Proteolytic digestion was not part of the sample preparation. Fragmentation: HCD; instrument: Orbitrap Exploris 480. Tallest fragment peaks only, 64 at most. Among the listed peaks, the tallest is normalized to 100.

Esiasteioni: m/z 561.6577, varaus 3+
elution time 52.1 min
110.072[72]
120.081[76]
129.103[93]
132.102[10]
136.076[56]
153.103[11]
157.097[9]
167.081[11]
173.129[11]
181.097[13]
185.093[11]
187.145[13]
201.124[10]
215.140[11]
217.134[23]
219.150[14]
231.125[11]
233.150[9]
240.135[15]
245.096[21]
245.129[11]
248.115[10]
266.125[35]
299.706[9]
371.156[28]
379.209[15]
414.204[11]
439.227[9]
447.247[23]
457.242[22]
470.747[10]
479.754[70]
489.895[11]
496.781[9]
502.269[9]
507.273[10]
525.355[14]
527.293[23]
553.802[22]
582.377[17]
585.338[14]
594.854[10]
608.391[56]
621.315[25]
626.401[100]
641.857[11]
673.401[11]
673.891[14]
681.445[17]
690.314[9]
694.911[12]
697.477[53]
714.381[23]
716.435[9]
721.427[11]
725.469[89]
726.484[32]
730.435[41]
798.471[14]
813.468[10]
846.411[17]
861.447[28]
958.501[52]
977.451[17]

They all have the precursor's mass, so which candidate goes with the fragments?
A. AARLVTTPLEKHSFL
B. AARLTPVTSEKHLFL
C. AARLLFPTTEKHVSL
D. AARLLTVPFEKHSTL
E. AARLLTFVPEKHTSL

Candidate D. Matched fragment ions of the b and y series: 1 for A, 1 for B, 2 for C, 11 for D and 6 for E.

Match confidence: near certain
Identified fragments:
- imm H, 110.07
- imm F, 120.08
- y1, 132.10
- internal TV-CO, 173.13
- internal TV, 201.12
- y2-H2O, 215.14
- internal PF-CO, 217.13
- y2, 233.15
- internal PF, 245.13
- y4-H2O, 439.23
- y4, 457.24
- y8-H2O++, 470.75
- y8++, 479.75
- internal PFEK, 502.27
- b5, 525.36
- y5, 585.34
- b6-H2O, 608.39
- b6, 626.40
- b12-NH3++, 673.89
- a7, 697.48
- y6, 714.38
- b7, 725.47
- y7, 861.45
- y8, 958.50